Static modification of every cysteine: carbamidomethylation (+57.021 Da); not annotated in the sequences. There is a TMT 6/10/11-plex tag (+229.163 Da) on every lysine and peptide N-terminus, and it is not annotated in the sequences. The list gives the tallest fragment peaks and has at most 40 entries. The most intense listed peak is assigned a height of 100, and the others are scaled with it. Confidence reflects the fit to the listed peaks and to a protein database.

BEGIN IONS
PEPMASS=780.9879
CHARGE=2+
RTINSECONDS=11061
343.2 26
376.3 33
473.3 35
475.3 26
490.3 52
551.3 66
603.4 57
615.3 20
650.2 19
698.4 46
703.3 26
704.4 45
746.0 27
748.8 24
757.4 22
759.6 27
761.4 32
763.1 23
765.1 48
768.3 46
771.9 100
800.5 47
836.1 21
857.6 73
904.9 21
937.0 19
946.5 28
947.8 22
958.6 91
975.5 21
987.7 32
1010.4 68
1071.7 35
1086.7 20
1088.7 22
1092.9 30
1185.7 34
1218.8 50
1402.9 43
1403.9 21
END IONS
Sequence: LFITGPEVVK
Match probability: 99%
Alternatives: none in contention
Modified residues: only the fixed ones
Elemental formula: C69[13C]8H127N13[15N]2O18
Bond coverage: 9 of 9
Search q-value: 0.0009
Organism: Rattus norvegicus
Stretches of unproven order: none
Fragment annotation:
376.3,y1
475.3,y2
703.3,y4
800.5,y5
857.6,y6
958.6,y7
1071.7,y8
1218.8,y9
343.2,b1
490.3,b2
603.4,b3
704.4,b4
761.4,b5
987.7,b7
1086.7,b8
1185.7,b9
771.9,precursor-H2O^2

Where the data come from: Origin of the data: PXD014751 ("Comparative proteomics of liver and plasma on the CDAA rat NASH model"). Taxon: Rattus norvegicus. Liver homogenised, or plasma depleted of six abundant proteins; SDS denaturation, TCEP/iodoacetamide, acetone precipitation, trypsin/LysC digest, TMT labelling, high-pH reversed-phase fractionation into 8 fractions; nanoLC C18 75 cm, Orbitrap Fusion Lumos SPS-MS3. The enzyme used for digestion was trypsin. Mass spectrometer: Orbitrap Fusion Lumos. Fragmentation method: CID. Expect fragment mass errors of up to 0.5 m/z.